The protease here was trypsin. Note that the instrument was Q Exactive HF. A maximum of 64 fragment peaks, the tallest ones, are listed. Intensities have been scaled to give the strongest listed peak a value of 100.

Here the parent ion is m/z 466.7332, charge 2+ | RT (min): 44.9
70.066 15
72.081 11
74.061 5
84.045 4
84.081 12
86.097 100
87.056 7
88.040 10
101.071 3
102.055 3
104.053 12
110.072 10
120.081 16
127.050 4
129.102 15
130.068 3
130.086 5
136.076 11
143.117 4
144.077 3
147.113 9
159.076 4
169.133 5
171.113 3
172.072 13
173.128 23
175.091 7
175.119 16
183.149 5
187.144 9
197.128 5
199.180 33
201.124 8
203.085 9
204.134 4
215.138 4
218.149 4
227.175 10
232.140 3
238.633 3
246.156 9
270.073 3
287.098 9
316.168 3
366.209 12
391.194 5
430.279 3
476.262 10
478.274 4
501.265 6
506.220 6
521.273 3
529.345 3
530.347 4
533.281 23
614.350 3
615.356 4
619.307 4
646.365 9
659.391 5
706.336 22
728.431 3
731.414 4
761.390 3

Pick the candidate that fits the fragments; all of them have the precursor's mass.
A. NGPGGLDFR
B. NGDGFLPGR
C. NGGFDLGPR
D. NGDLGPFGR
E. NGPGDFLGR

The answer is D.

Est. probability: 99%
Identified fragments:
- imm(L/I), 86.097
- y5, 533.281
- y1, 175.119
- imm(F), 120.081
- imm(P), 70.066
- b2, 172.072
- imm(D), 88.040
- y4, 476.262
- y6, 646.365
- b3, 287.098
- a1, 87.056
- y2, 232.140
- a2, 144.077
- b3-17, 270.073
- y4^2, 238.633
- y7, 761.390
Apparently also in the isolation window: LLSLDTDR (2+, m/z 466.76): b2 227.175, y3 391.194, y4 506.220, y5 619.307, y6 706.336